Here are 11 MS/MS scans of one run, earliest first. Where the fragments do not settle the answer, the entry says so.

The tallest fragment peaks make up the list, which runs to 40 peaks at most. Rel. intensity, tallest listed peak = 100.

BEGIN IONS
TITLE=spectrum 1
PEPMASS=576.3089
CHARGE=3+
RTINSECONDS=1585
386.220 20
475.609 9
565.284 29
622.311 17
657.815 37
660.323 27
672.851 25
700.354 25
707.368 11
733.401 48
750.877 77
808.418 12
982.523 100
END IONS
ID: IISVAC[Carbamidomethyl]TPPKPDTAEK
Chance of being right: 90%
Annotated peaks: {"y11++": 622.311, "y12++": 657.815, "y6": 660.323, "y13++": 707.368, "y14++": 750.877, "y9": 982.523}

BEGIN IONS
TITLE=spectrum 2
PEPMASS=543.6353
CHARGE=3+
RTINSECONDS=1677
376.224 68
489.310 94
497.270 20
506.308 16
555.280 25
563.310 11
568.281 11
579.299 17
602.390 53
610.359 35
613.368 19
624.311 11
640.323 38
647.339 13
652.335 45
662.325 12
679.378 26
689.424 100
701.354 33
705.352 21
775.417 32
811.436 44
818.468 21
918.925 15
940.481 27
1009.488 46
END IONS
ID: KPPSSISNESLLASAK
Chance of being right: 90%
Annotated peaks: {"y4": 376.224, "y5": 489.310, "b5": 497.270, "y6": 602.390, "b6": 610.359, "b7-H2O": 679.378, "y7": 689.424, "b8": 811.436, "y8": 818.468, "b9": 940.481, "b10-H2O": 1009.488}

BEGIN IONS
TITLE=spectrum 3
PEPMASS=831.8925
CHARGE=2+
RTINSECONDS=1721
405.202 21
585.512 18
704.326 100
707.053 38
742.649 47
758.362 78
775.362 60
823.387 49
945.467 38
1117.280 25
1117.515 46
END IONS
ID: FPSTNGNGLAPSDTER
Chance of being right: 90%
Annotated peaks: {"y6": 704.326, "y15++": 758.362, "y7": 775.362, "precursor-NH3++": 823.387, "y9": 945.467}

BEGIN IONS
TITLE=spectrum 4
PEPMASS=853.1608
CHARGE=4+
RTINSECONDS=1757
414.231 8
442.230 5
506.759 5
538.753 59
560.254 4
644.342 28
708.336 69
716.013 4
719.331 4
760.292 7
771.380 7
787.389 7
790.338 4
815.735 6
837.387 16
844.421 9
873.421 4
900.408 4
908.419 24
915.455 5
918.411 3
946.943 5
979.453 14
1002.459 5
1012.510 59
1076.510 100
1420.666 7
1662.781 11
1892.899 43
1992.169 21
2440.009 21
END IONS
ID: SIASNSQVSTKPTDM[Oxidation]VTEPSSGIPAAEPSTM[Oxidation]TR
Chance of being right: 90%
Annotated peaks: {"int(KPTD)": 442.230, "y10-CH4SO++": 506.759, "y10++": 538.753, "y6-CH4SO": 644.342, "y6": 708.336, "b8": 787.389, "y7": 837.387, "y8-CH4SO": 844.421, "b17-H2O++": 873.421, "y8": 908.419, "y9-CH4SO": 915.455, "b18++": 946.943, "y9": 979.453, "y10-CH4SO": 1012.510, "y10": 1076.510, "y14": 1420.666, "b16": 1662.781, "b18": 1892.899}

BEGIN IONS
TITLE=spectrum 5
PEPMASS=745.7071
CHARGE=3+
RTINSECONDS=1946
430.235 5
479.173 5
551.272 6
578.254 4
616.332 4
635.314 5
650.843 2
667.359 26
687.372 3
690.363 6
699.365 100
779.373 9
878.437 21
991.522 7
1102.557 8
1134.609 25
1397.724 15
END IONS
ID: GYEEVFIPPTPTAQM[Oxidation]KPGEK
Chance of being right: 90%
Annotated peaks: {"y4": 430.235, "b4": 479.173, "b5": 578.254, "y12++": 650.843, "y13-H2O++": 690.363, "y13++": 699.365, "y10": 1102.557, "y13": 1397.724}

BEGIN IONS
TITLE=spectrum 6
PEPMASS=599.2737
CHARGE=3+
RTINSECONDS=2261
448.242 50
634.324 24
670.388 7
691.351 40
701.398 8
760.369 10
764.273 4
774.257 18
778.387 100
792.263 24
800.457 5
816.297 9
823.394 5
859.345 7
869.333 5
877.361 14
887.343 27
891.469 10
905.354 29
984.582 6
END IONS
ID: DATGWDQMLDM[Oxidation]VELR
Chance of being right: 60%
Annotated peaks: {"y6-H2O": 760.369, "y6": 778.387, "b8-H2O": 887.343, "y7": 891.469, "b8": 905.354}

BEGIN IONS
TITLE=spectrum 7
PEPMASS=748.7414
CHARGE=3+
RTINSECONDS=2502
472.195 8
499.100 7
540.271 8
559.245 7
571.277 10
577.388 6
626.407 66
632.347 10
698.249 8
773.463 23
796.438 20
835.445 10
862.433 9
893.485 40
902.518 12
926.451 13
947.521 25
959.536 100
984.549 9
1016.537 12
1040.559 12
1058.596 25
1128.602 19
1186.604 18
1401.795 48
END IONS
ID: GVDSDQLKPVFVGEFPQLLR
Chance of being right: 90%
Annotated peaks: {"y5": 626.407, "y6": 773.463, "y7": 902.518, "y8": 959.536, "y9": 1058.596, "b11": 1186.604, "y12": 1401.795}

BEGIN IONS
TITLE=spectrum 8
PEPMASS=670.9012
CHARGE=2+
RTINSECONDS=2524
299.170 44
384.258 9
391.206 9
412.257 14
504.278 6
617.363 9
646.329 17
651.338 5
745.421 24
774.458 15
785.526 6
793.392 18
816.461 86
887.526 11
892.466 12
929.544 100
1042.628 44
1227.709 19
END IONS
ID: IGQIIAQLLSER
Chance of being right: 99%
Annotated peaks: {"b3": 299.170, "b4": 412.257, "y4": 504.278, "y5": 617.363, "y6": 745.421, "y7": 816.461, "y8": 929.544, "y9": 1042.628, "y11": 1227.709}

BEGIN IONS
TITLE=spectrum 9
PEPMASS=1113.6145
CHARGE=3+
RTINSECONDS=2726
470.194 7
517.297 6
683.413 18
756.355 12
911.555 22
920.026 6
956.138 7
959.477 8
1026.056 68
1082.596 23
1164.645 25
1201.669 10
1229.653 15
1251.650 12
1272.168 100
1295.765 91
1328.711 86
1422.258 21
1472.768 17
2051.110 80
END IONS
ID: ALVITNAISEYLPDEQTGKPSSLPALLQELK
Chance of being right: 90%
Annotated peaks: {"y4": 517.297, "b7": 683.413, "y8": 911.555, "y17++": 920.026, "y19++": 1026.056, "y20++": 1082.596, "y23++": 1272.168, "y12": 1295.765, "y24++": 1328.711, "y19": 2051.110}

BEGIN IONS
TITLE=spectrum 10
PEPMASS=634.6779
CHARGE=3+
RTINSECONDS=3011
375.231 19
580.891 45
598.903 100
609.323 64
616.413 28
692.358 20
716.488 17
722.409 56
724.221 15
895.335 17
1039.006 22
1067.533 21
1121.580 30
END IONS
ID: LIDPPSSLDELLSFLDK
Chance of being right: 60%
Annotated peaks: {"y5": 609.323, "b7-H2O": 692.358, "y6": 722.409, "b10": 1067.533}

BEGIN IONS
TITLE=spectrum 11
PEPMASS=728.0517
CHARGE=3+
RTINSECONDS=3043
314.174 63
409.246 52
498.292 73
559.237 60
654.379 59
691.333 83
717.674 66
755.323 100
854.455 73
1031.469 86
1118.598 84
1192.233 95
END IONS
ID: EALLAIQDIIAYLGM[Oxidation]ESTSK
Chance of being right: 90%
Annotated peaks: {"b3": 314.174, "b4-H2O": 409.246, "b5": 498.292, "y7": 755.323, "b8": 854.455, "y9": 1031.469}

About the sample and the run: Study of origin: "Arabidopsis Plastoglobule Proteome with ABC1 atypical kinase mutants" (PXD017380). The origin of the sample is Arabidopsis thaliana. Recorded for this sample: strain: Col-0; time: 2.5 weeks growth; medium: soil, 16 hour photoperiod. Peptides were produced with trypsin as the protease. The measurements were made on Q Exactive.